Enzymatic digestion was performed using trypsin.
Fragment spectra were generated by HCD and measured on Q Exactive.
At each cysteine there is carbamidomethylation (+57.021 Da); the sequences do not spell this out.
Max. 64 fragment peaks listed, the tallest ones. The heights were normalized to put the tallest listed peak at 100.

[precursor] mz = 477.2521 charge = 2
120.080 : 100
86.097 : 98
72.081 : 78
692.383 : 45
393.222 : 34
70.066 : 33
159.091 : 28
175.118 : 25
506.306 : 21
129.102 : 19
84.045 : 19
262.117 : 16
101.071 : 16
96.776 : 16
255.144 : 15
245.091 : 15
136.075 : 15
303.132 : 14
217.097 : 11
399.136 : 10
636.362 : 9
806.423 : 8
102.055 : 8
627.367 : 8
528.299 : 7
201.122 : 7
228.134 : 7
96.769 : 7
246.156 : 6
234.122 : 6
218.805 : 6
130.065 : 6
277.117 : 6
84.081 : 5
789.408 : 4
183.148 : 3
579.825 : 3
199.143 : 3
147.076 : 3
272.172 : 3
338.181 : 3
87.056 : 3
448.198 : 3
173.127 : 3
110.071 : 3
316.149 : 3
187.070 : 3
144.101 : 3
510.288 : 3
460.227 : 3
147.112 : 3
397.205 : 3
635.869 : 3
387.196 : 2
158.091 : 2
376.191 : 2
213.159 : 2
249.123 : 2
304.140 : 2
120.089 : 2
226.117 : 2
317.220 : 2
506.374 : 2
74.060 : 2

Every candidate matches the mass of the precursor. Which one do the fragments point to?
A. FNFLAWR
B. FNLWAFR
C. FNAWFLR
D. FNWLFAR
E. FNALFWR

Answer: D, FNWLFAR.

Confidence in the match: almost certain
Identified fragments: 86.097 = imm. L/I, 87.056 = imm. N, 120.080 = imm. F, 158.091 = y1-17, 159.091 = imm. W, 175.118 = y1, 234.122 = a2, 245.091 = b2-17, 246.156 = y2, 262.117 = b2, 338.181 = y5-17^2, 376.191 = y3-17, 393.222 = y3, 448.198 = b3, 506.306 = y4, 692.383 = y5, 789.408 = y6-17, 806.423 = y6